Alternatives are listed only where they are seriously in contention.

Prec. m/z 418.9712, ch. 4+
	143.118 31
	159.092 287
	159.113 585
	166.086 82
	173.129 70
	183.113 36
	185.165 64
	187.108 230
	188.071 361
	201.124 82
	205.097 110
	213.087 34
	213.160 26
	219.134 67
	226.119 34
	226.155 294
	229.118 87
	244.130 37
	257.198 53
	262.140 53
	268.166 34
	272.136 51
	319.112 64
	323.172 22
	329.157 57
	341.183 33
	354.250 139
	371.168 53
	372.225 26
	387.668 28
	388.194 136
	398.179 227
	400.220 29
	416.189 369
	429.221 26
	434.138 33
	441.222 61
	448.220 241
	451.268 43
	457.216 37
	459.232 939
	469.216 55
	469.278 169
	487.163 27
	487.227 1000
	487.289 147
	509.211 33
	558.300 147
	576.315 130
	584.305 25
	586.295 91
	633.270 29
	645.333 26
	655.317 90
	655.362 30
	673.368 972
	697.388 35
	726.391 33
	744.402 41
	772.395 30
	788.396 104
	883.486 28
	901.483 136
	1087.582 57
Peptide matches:
  RDGSAVSVIDPKKDW | confident
Chemical formula: C73H117N21O24 | Monoisotopic mass: 1671.8580 Da | Protein: Probable citrate synthase, mitochondrial (cts-1, P34575) | Position in protein: 224-238 | Protein's organism: Caenorhabditis elegans | Neutral mass: 1671.856 Da | Residues whose order the peaks leave open: R1-D2, S7-V8, K13-D14
Peaks accounted for:
159.092	immonium W
159.113	VS-CO internal
185.165	VI-CO internal
187.108	VS internal
201.124	ID-CO internal
205.097	y1
213.087	DP internal
213.160	VI internal
226.155	PK internal
229.118	ID internal
244.130	KD internal
257.198	KK internal
272.136	b2
329.157	b3
341.183	DPK internal
354.250	PKK internal
372.225	KKD internal
388.194	a4
398.179	b4-H2O
416.189	b4
448.220	y3
459.232	a5
469.216	b5-H2O
469.278	DPKK internal
487.227	b5
558.300	y4-H2O
576.315	y4
586.295	b6
655.317	b7-H2O
655.362	y5-H2O
673.368	y5
744.402	a8
772.395	b8
788.396	y6
901.483	y7
1087.582	y9

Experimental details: This one is from Caenorhabditis elegans. The digesting enzyme was chymotrypsin.